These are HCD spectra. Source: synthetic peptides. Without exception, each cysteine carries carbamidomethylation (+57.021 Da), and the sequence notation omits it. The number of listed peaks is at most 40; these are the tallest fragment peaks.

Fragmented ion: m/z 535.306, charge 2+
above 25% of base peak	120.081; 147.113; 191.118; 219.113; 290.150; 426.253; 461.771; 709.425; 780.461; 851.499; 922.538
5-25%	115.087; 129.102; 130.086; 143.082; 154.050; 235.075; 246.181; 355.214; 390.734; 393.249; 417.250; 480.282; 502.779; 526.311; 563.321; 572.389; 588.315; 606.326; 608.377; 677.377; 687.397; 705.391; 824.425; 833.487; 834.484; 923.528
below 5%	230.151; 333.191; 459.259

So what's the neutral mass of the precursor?
With 1.00728 as the proton mass, (m/z − 1.00728) × 2 = 1068.597 Da.

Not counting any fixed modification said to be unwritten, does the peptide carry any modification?
No modification to report.

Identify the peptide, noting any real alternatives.
1. FAAATKSFVK (almost certain)

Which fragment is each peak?
115.087	AA-CO internal
120.081	Imm-F
129.102	y1-H2O
130.086	y1-NH3
143.082	AA internal
147.113	y1
191.118	a2
219.113	b2
230.151	TK internal
246.181	y2
290.150	b3
355.214	y6 2+
390.734	y7 2+
393.249	y3
417.250	y8-H2O 2+
426.253	y8 2+
461.771	y9 2+
480.282	y4
608.377	y5
709.425	y6
780.461	y7
824.425	b8
833.487	y8-H2O
851.499	y8
922.538	y9

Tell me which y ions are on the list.
y1, y2, y3, y4, y5, y6, y7, y8 and y9.